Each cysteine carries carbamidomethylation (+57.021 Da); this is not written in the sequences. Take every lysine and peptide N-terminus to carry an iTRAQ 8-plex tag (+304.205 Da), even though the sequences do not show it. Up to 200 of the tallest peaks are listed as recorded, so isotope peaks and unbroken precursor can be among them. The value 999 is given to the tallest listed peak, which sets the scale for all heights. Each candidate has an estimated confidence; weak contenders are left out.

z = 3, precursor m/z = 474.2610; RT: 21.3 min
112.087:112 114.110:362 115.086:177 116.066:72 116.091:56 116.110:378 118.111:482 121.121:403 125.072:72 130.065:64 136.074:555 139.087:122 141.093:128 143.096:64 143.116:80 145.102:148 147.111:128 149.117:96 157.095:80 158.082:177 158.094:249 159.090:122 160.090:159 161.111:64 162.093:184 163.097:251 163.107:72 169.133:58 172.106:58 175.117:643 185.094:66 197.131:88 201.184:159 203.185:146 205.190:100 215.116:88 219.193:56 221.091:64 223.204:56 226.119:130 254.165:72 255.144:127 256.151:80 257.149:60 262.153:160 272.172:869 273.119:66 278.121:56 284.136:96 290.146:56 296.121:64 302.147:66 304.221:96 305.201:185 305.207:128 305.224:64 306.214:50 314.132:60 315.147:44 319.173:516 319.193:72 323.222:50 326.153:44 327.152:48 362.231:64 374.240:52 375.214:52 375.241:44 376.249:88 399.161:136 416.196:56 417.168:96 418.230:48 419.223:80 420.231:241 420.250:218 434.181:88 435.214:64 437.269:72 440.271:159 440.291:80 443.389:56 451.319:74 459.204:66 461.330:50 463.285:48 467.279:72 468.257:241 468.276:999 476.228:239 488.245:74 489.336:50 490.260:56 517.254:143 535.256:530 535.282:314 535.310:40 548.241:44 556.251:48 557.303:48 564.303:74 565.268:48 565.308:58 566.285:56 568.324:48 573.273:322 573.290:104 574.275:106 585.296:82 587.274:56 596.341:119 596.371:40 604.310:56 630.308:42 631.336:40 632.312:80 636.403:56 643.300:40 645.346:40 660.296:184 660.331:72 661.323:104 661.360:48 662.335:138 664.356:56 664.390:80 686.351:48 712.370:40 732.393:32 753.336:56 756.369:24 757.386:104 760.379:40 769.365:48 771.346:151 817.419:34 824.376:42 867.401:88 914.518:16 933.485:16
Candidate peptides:
* YPVATPTDPR [99%]
Modified residues: only the fixed ones
Monoisotopic mass: 1419.7665 Da
Bond coverage: 7 of 9
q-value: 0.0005
Neutral mass: 1419.761 Da
Residues the ladder does not order: P2-V3, T7-D8
Peak assignments:
m/z 112.087: imm R-NH3
m/z 114.110: tag reporter
m/z 116.110: tag reporter
m/z 118.111: tag reporter
m/z 121.121: tag reporter
m/z 136.074: imm Y
m/z 158.094: y1-NH3
m/z 175.117: y1
m/z 185.094: y3-H2O++
m/z 255.144: y2-NH3
m/z 272.172: y2
m/z 296.121: int. PTD-H2O
m/z 314.132: int. PTD
m/z 468.257: precursor-H2O+++
m/z 468.276: b1
m/z 488.245: y4
m/z 585.296: y5
m/z 636.403: a3
m/z 664.390: b3
m/z 686.351: y6
m/z 757.386: y7

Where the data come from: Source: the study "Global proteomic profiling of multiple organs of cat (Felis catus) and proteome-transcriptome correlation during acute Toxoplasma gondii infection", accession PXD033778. Species sampled: Felis catus. Conditions of this sample: time: 7 days post-infection. Proteolysis was carried out with trypsin. Acquisition was done on TripleTOF 5600.